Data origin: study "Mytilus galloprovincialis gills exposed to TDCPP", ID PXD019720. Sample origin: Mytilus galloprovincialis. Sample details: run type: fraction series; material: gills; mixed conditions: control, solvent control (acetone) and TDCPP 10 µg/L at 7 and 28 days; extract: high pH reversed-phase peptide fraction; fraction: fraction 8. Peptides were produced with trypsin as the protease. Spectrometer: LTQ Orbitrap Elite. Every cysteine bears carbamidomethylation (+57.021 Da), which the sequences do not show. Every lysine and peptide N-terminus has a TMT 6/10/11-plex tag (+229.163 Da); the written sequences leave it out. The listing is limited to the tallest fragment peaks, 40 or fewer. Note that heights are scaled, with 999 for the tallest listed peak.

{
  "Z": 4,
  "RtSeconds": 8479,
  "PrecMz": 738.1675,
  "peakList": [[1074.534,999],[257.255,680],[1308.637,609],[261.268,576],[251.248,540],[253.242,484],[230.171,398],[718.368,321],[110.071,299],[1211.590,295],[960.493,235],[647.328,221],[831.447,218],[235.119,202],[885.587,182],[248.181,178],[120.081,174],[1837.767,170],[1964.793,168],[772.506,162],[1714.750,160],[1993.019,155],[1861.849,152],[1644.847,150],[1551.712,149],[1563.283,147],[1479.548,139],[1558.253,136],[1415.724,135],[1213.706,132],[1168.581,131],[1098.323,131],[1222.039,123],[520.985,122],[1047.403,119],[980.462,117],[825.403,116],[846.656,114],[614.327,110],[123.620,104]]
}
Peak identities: 647.328: y5, 718.368: y6, 831.447: y7, 960.493: y8, 1074.534: y9, 1211.590: y10, 1308.637: y11, 772.506: b3, 885.587: b4, 110.071: imm. H, 120.081: imm. F, 230.171: whole tag
First choice: GQKIPIFSAAGLPHNEIAAQICR
Chance of being right: 0.90
Runners-up: n/a
Modifications: only the fixed ones; Elemental formula: C126[13C]8H219N35[15N]2O35S; Calculated mass: 2948.6424 Da; Bonds covered: 9 of 22; Organism: Mytilus galloprovincialis; Observed mass: 2948.641 Da